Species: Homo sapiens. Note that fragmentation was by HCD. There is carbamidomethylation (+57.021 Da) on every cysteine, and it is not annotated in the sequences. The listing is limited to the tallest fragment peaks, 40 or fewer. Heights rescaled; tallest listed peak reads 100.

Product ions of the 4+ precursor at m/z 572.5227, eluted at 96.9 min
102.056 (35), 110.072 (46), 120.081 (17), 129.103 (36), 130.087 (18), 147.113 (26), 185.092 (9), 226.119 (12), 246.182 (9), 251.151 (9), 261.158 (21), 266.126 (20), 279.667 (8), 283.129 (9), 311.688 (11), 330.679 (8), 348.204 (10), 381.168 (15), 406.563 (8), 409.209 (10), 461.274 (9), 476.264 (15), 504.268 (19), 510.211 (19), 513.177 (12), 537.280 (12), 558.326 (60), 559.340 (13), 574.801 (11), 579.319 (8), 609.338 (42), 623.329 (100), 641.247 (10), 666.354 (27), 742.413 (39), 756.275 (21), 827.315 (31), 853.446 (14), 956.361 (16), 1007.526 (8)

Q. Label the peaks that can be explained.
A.
102.056 → imm(E)
110.072 → imm(H)
129.103 → y1-H2O+
130.087 → y1-NH3+
147.113 → y1+
185.092 → int PS
226.119 → int QP
251.151 → int LH
261.158 → y2+
266.126 → int HQ
279.667 → y5++
348.204 → int PLH
381.168 → b3+
406.563 → y11+++
461.274 → y4+
476.264 → int PLHQ
504.268 → y9++
510.211 → b4+
513.177 → int HEMD
558.326 → y5+
609.338 → y11++
641.247 → b5+
666.354 → y12++
742.413 → y7+
756.275 → b6+
827.315 → b7+
853.446 → y8-NH3+
956.361 → b8+
1007.526 → y9+

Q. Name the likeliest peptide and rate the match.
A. GWHEMDAENPLHQPSPSLNK
Match confidence: 0.99
Not ruled out: none close